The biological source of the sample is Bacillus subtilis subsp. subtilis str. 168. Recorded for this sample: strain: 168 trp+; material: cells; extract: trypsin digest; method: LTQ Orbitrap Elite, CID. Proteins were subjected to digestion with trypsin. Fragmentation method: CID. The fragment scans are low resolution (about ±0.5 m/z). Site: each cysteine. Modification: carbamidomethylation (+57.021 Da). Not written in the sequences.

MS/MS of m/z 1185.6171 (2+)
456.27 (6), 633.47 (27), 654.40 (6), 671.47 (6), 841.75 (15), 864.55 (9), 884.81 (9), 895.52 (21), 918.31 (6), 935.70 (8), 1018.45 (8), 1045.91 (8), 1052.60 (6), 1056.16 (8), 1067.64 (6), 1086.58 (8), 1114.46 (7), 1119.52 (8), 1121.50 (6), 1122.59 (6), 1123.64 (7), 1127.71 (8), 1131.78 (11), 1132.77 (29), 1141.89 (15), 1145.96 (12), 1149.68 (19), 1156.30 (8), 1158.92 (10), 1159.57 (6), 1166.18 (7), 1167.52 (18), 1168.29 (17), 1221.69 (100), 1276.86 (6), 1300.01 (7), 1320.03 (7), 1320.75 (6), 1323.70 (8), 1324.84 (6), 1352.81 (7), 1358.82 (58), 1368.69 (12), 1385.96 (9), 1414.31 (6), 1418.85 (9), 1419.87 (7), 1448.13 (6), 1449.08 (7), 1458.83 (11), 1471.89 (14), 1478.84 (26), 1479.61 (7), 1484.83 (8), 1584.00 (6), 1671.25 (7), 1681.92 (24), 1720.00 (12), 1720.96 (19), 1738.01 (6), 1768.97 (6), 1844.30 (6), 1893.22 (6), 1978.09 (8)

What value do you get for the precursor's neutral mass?
2369.220 Da, found by subtracting 1.00728 from the m/z and multiplying the difference by 2.

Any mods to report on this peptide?
The answer is no.

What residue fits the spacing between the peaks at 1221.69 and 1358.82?
The gap comes to 137.13. The residue that fits is histidine (H), residue mass 137.06.

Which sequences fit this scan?
QMAGITSPLLHPNDFDFVVIR, probability 99%

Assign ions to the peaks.
* 633.47 = y5
* 671.47 = b7-H2O
* 841.75 = y14++
* 895.52 = y7
* 935.70 = y16++
* 1056.16 = y19++
* 1131.78 = b11-H2O
* 1132.77 = b11-NH3
* 1149.68 = b11
* 1221.69 = y10
* 1358.82 = y11
* 1458.83 = b14-NH3
* 1471.89 = y12
* 1681.92 = y14
* 1720.00 = b16-H2O
* 1720.96 = b16-NH3
* 1738.01 = b16
* 1768.97 = y15

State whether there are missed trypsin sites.
None were missed.

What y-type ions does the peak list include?
y5, y7, y10, y11, y12, y14, y15, y16 and y19.